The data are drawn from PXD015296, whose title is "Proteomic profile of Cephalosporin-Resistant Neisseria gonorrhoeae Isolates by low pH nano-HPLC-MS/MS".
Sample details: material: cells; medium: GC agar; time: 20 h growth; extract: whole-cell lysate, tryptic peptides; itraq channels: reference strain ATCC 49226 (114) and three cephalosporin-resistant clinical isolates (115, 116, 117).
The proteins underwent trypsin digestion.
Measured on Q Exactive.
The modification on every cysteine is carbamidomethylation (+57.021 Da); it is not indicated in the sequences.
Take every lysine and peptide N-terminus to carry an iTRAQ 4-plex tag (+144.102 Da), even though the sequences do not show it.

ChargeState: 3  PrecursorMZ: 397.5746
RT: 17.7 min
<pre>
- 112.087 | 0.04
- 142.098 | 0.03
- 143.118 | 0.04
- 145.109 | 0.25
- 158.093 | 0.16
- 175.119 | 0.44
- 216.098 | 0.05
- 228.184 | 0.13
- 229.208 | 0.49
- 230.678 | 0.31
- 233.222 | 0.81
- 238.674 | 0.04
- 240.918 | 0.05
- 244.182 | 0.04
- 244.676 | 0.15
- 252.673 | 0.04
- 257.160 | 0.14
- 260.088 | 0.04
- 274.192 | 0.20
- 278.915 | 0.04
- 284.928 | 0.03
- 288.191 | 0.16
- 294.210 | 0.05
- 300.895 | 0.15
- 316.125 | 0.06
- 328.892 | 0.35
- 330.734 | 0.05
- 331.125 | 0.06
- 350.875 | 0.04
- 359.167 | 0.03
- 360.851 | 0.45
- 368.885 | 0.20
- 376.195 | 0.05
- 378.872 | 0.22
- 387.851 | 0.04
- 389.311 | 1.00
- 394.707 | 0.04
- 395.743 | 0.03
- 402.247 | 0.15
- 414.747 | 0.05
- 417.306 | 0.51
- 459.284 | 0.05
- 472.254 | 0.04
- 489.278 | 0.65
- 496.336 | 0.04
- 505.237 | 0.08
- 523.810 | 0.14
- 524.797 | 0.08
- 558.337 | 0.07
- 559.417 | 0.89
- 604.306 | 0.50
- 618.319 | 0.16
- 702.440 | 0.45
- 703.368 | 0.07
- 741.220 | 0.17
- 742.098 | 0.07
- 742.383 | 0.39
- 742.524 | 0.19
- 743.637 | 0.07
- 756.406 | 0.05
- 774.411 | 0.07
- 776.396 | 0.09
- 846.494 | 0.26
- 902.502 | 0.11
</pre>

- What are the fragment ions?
  175.119: y1 +R
402.247: y4 +GAV
489.278: y5 +S
604.306: y6 +D
703.368: y7 +V
774.411: y8 +A
417.306: b1 +K
244.676: b2²⁺ +A
294.210: b3²⁺ +V
702.440: b4 +D
846.494: b6 +SG
158.093: y1-NH3
257.160: y2-NH3
472.254: y5-NH3
756.406: y8-H2O
414.747: b6-H2O²⁺
389.311: a1
559.417: a3
216.098: internal SGA
260.088: internal DSG
331.125: internal DSGA
112.087: imm(R-NH3)
145.109: tag ion

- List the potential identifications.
  KAVDSGAVR - 0.99

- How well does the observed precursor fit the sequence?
  The calculated value is m/z 397.5747, and the resulting error is -0.2 ppm.

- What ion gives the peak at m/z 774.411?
  m/z 774.411 = y8; the last 8 residues (AVDSGAVR), charge 1+.

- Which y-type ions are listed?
  y1, y4, y5, y6, y7 and y8.